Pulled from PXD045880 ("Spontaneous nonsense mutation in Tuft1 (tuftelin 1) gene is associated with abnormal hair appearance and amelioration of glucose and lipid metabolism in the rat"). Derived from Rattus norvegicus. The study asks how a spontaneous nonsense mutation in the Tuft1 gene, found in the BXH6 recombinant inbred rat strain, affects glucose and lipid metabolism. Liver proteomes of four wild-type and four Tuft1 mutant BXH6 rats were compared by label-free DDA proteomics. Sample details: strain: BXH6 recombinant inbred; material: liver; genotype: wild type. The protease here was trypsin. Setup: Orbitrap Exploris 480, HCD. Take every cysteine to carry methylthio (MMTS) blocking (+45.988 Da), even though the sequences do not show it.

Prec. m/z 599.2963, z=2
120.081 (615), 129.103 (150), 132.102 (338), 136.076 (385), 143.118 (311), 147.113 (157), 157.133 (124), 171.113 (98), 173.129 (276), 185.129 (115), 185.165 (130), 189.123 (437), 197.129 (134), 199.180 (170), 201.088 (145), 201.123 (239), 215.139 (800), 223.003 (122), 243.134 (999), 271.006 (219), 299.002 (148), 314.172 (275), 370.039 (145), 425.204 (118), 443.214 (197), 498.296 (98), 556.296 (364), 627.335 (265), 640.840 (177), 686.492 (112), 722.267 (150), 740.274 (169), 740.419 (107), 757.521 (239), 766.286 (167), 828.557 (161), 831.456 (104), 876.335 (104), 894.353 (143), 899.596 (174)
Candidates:
1) CCAAAIIVLTK (high, 90%)
Modified residues: only the fixed ones | Chemical formula: C50H92N12O13S4 | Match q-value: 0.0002 | Protein match: Pyruvate kinase PKLR (Pklr, P12928) | Location: 466-476 | Measured neutral mass: 1196.578 Da | Residues the ladder does not order: A5-T10
Labelled peaks: 129.103 (y1-H2O) | 147.113 (y1) | 271.006 (a2) | 299.002 (b2) | 370.039 (b3) | 757.521 (y7) | 828.557 (y8) | 899.596 (y9)